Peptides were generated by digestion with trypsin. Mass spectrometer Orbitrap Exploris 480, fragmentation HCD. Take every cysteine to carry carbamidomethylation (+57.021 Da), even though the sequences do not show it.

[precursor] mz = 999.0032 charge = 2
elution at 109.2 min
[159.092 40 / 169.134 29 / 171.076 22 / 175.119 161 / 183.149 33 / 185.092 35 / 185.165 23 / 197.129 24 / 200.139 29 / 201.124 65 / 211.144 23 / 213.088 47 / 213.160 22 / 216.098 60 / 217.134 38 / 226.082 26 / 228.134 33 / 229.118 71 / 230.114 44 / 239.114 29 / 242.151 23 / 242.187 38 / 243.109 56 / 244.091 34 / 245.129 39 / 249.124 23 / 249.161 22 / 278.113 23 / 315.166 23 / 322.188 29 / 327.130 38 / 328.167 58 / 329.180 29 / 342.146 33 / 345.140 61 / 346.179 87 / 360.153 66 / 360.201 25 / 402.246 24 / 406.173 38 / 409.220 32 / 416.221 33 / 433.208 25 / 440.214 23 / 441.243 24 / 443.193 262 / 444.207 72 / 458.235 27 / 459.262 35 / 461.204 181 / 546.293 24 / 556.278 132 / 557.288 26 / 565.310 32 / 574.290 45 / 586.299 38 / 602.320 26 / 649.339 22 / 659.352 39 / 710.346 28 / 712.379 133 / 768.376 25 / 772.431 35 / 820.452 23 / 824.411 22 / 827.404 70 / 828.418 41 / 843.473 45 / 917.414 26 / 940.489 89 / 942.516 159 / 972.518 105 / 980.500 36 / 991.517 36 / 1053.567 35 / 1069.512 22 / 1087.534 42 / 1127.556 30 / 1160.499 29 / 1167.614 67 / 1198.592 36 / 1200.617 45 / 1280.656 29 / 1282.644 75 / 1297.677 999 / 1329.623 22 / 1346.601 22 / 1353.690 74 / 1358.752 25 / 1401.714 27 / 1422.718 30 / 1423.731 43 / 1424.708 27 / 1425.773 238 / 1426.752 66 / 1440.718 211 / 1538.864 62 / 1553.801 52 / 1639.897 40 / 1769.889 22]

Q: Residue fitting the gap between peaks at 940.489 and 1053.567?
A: That is a gap of 113.078, so it matches leucine or isoleucine (L/I) (residue mass 113.084).

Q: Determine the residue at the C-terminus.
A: The residue is arginine (R).

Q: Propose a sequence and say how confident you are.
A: VESGAISADNIIDFYNLR
How sure: confident

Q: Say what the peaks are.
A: {"175.119": "y1", "402.246": "y3", "565.310": "y4", "712.379": "y5", "827.404": "y6", "940.489": "y7", "1053.567": "y8", "1167.614": "y9", "1282.644": "y10", "1353.690": "y11", "1440.718": "y12", "1553.801": "y13", "229.118": "b2", "444.207": "b5", "557.288": "b6", "201.124": "a2", "216.098": "internal-SGA", "242.151": "internal-GAI", "329.180": "internal-SGAI", "345.140": "internal-ESGA"}

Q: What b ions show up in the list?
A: b2, b5 and b6.

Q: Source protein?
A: Renin receptor (101742360, A0A8R2DM78), residues 190 to 207.

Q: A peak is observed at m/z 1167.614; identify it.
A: Peak m/z 1167.614 -> y9: the last 9 residues (NIIDFYNLR), charge 1+.